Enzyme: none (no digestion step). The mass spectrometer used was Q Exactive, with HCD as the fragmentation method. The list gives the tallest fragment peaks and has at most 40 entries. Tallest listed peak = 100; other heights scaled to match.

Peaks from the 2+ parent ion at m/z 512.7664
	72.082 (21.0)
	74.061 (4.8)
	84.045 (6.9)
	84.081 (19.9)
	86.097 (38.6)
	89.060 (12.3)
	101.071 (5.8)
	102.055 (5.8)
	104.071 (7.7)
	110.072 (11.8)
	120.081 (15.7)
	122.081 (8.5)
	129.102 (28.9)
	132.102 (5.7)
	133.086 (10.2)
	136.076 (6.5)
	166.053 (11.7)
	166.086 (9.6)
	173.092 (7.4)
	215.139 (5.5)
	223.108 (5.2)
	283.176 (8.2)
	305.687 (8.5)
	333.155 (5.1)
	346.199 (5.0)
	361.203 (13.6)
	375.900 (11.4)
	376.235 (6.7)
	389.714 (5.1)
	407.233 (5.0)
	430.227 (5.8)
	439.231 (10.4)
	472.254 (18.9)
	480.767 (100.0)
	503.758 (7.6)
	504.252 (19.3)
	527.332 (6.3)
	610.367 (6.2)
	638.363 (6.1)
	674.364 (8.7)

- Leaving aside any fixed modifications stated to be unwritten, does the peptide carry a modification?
  Reportable modification: yes; oxidation on M5.

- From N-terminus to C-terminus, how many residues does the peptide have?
  The peptide has 8 residues.

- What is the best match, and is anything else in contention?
  REKLM[Oxidation]QGF
Conf.: very high
Close rivals: nothing close

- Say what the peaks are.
  166.086 y1, 223.108 y2, 527.332 b4, 674.364 b5, 430.227 b7^2+, 333.155 y3-18, 610.367 b5-64, 480.767 parent-64^2+, 503.758 parent-18^2+, 504.252 parent-17^2+, 84.045 imm. E-18, 84.081 imm. K-17, 86.097 imm. L/I, 101.071 imm. Q, 102.055 imm. E, 120.081 imm. F

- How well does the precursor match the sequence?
  The calculated m/z comes out at 512.7659, for an error of +1.1 ppm.